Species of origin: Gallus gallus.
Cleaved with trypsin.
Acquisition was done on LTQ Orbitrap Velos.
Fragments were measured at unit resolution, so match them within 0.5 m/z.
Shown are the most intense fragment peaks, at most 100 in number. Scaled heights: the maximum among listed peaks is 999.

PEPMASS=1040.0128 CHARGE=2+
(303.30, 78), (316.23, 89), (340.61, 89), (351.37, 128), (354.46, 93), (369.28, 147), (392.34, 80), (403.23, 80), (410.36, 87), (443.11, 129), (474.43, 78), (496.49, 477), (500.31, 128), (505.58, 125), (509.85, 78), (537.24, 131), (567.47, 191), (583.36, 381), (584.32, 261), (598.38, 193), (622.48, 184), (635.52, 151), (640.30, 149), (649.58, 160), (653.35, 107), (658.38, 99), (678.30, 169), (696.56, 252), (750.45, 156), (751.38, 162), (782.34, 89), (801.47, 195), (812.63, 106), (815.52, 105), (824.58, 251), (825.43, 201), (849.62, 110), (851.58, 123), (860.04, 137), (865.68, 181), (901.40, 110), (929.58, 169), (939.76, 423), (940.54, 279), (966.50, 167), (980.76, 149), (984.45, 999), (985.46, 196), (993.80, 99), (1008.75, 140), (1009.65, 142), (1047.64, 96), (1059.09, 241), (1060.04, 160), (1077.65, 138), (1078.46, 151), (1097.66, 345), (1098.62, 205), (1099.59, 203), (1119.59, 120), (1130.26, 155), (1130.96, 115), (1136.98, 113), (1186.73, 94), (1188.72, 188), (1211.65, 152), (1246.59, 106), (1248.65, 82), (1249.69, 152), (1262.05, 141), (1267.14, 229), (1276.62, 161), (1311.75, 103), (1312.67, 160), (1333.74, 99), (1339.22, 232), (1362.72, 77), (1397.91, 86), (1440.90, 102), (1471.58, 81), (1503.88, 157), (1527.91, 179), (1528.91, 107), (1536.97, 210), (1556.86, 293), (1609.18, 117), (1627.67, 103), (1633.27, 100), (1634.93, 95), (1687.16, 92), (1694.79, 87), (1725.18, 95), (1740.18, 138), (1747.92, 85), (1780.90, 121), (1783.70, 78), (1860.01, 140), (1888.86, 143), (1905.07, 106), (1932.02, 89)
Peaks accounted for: {"y3-17": 392.34, "y4": 496.49, "y5": 583.36, "b7-17": 622.48, "y6": 696.56, "b8-18": 750.45, "b8-17": 751.38, "y7": 824.58, "b9-18": 851.58, "y17(2+)": 939.76, "y8-18": 966.50, "y8": 984.45, "y8 iso1": 985.46, "b11-18": 1077.65, "y9": 1097.66, "y9 iso1": 1098.62, "y11": 1311.75, "y12": 1440.90, "y13": 1527.91, "y13 iso1": 1528.91, "y16": 1780.90, "b18": 1905.07}
Putative peptide: SNPGPVSETLLC[Carbamidomethyl]QLSSYAR
How sure: 99%
Modified residues: carbamidomethylation on C12 | Molecular formula: C88H143N25O31S | Error: +0.4 ppm | Protein match: KAT8 regulatory NSL complex subunit 2 (KANSL2, A0A8V0ZKX4) | Position in protein: 106-124 | Protein's organism: Gallus gallus | Neutral mass: 2078.011 Da | Order taken from the database: S1-N2, G4-V6, T9-L10, S16-A18